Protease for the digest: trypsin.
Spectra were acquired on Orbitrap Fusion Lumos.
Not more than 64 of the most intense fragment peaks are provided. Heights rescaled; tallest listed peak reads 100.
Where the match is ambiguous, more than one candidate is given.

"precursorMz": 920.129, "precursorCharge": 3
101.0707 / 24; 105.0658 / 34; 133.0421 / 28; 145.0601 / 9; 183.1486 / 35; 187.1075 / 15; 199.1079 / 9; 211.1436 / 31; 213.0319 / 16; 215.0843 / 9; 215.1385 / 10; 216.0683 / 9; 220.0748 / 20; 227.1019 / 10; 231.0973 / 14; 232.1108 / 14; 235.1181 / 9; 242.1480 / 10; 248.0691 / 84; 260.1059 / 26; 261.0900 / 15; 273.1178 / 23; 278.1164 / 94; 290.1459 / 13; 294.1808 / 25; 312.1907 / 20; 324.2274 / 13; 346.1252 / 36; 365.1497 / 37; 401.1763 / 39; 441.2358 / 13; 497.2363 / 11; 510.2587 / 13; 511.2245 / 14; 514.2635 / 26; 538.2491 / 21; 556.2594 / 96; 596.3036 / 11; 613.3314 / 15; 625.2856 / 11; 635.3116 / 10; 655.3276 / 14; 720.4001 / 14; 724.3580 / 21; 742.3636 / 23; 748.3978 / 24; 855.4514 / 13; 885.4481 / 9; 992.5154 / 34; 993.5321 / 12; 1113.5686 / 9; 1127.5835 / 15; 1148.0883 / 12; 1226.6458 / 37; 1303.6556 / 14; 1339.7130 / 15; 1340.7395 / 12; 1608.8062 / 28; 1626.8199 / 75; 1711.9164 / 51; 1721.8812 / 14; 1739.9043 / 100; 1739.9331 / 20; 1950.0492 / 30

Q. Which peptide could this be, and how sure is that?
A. SGQQLVEIHPHLETGLPLTEDVSC(+57.02)V
Certainty: near certain, 99%

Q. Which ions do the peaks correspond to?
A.
278.1164,y2
365.1497,y3
145.0601,b2
273.1178,b3
401.1763,b4
514.2635,b5
613.3314,b6
742.3636,b7
855.4514,b8
992.5154,b9
1226.6458,b11
1339.7130,b12
1626.8199,b15
1739.9043,b16
1950.0492,b18
1148.0883,b21(2+)
260.1059,y2-18
497.2363,b5-17
596.3036,b6-17
724.3580,b7-18
1608.8062,b15-18
1721.8812,b16-18
1711.9164,a16
183.1486,internal-LP-28
187.1075,internal-VS
211.1436,internal-LP
215.1385,internal-LT
220.0748,internal-SC(+57.02)-28
231.0973,internal-ET
235.1181,internal-HP
242.1480,internal-QL
248.0691,internal-SC(+57.02)
294.1808,internal-PLT-18
312.1907,internal-PLT
324.2274,internal-LPL
346.1252,internal-TED
441.2358,internal-PLTE
556.2594,internal-PLTED
635.3116,internal-PHLETG
655.3276,internal-PLTEDV
101.0707,Imm-Q
133.0421,Imm-C(cam)

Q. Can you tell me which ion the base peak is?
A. The signal at m/z 1739.9043 corresponds to b16, namely the first 16 residues (SGQQLVEIHPHLETGL), charge 1+.